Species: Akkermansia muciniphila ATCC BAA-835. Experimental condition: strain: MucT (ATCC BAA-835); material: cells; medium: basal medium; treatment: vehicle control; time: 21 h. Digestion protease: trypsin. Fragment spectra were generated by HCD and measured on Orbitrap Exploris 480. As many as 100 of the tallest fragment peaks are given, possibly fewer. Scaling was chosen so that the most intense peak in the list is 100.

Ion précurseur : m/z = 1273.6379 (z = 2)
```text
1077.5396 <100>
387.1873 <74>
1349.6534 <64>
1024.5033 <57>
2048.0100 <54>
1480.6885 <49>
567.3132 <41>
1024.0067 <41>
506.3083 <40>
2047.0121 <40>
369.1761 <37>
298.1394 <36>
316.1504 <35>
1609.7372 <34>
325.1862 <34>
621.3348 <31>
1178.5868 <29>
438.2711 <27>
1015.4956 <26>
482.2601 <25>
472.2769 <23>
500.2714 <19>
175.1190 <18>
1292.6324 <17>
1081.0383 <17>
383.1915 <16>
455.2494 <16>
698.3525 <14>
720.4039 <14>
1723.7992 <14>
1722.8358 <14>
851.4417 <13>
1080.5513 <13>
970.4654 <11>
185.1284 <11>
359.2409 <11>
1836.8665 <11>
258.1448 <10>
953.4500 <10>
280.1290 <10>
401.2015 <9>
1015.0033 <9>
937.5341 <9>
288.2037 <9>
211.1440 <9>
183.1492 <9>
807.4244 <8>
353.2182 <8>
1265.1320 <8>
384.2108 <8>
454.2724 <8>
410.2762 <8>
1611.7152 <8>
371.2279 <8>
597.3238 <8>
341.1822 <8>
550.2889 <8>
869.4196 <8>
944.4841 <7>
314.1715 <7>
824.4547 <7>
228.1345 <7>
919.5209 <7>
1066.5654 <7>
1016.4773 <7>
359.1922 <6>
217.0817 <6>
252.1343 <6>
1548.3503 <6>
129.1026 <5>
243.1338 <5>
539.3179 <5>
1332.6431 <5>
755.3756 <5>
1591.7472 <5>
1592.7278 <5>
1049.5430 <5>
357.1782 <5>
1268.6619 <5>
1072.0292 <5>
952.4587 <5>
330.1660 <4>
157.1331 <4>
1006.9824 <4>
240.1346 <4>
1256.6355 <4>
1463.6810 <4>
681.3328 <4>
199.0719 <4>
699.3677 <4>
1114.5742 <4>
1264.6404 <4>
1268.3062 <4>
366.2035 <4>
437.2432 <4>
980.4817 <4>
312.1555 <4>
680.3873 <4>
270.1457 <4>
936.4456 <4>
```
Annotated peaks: 175.1190 [y(1)]; 288.2037 [y(2)]; 359.2409 [y(3)]; 506.3083 [y(4)]; 621.3348 [y(5)]; 720.4039 [y(6)]; 851.4417 [y(7)]; 980.4817 [y(8)]; 1077.5396 [y(9)]; 1178.5868 [y(10)]; 1292.6324 [y(11)]; 1349.6534 [y(12)]; 1480.6885 [y(13)]; 1609.7372 [y(14)]; 1836.8665 [y(16)]; 2047.0121 [y(18)]; 1024.0067 [y(18)++]; 1080.5513 [y(19)++]; 217.0817 [b(2)]; 316.1504 [b(3)]; 387.1873 [b(4)]; 500.2714 [b(5)]; 597.3238 [b(6)]; 824.4547 [b(8)]; 937.5341 [b(9)]; 1015.0033 [y(18)-H2O++]; 1015.4956 [y(18)-NH3++]; 1072.0292 [y(19)-NH3++]; 199.0719 [b(2)-H2O]; 298.1394 [b(3)-H2O]; 369.1761 [b(4)-H2O]; 482.2601 [b(5)-H2O]; 807.4244 [b(8)-NH3]; 919.5209 [b(9)-H2O]; 1049.5430 [b(10)-NH3]; 359.1922 [a(4)]; 472.2769 [a(5)]; 1264.6404 [precursor-H2O++]; 1265.1320 [precursor-NH3++]; 157.1331 [internal AL-CO]; 183.1492 [internal LP-CO]; 185.1284 [internal AL]; 211.1440 [internal LP]; 228.1345 [internal LN]; 240.1346 [internal SVA-H2O]; 243.1338 [internal LE]; 258.1448 [internal SVA]; 325.1862 [internal PLN]; 357.1782 [internal NLE]; 371.2279 [internal SVAL]; 438.2711 [internal LPLN]; 567.3132 [internal PLNLE]; 698.3525 [internal PLNLEM]; 1024.5033 [y(18)++ isotope]; 2048.0100 [y(18) isotope]
Candidate: ESVALPLNLEMGNTPEMVDFALR, secure, 99%
Modified residues: none
Source protein: Pyridoxine 5'-phosphate synthase (pdxJ, B2URE7)
Protein's organism: Akkermansia muciniphila
Measured neutral mass: 2545.261 Da
Order taken from the database: E1-S2